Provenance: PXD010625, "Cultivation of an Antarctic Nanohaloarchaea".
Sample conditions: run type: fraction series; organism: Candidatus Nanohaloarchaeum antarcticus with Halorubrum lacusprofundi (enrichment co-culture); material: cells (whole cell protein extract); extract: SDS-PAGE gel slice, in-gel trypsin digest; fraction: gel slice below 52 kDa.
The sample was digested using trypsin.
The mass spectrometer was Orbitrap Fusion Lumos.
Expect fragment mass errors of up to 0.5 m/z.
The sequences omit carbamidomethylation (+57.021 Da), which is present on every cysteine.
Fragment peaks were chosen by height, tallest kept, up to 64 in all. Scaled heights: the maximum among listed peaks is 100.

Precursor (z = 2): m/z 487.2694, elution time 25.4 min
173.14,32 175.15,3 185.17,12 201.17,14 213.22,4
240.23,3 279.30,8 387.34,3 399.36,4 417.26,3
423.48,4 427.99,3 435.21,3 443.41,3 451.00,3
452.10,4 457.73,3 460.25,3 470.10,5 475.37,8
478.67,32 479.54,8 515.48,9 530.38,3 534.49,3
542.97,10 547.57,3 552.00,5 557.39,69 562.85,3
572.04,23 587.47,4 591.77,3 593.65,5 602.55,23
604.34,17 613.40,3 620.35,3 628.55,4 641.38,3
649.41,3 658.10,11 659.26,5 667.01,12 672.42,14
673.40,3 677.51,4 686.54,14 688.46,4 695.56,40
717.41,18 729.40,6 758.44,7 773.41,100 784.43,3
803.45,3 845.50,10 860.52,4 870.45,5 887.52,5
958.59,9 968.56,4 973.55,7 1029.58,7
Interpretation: TVTDPATLR [very strong, 99%]
Elemental formula: C41H72N12O15
Mass error: +0.2 ppm
Cleavages seen: 6 of 8
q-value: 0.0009
Stretches of unproven order: T1-V2, A6-T7
Interpreted peaks: [(173.14, "a(2)"), (175.15, "y(1)"), (201.17, "b(2)"), (279.30, "y(5) 2+"), (387.34, "y(7) 2+"), (417.26, "b(4)"), (460.25, "y(4)"), (478.67, "prec-H2O 2+"), (557.39, "y(5)"), (672.42, "y(6)"), (673.40, "y(6) 13C"), (686.54, "b(7)"), (773.41, "y(7)")]